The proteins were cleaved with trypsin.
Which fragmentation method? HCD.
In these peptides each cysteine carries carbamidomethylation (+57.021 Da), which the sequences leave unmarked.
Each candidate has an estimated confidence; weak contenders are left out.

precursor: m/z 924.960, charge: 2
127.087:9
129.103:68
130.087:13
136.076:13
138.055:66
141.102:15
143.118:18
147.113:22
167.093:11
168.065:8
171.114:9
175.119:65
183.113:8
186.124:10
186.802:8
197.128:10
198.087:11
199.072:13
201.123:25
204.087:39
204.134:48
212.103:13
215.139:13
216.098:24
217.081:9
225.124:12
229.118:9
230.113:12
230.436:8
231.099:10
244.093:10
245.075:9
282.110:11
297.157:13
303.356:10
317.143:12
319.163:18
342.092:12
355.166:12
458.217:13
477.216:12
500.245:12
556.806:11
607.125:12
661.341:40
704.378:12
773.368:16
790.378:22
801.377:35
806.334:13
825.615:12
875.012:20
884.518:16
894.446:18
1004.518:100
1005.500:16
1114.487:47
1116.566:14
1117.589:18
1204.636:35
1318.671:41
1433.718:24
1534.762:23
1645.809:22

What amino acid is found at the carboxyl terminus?
Lysine (K).

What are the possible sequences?
1. VSQTDNSITLEWRN[+0.9840]GK | high

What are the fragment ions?
1004.52 y8+, 129.10 y1-H2O+, 204.13 y2+, 1318.67 y11+, 661.34 y5+, 1204.64 y10+, 1433.72 y12+, 1534.76 y13+, 147.11 y1+, 790.38 y6+, 1645.81 b14+, 1117.59 y9+, 319.16 y3+, 773.37 y6-NH3+, 297.16 b3-H2O+, 458.22 internal WRN[+0.9840], 130.09 y1-NH3+, 317.14 internal SQT, 186.12 y2-H2O+

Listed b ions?
b14.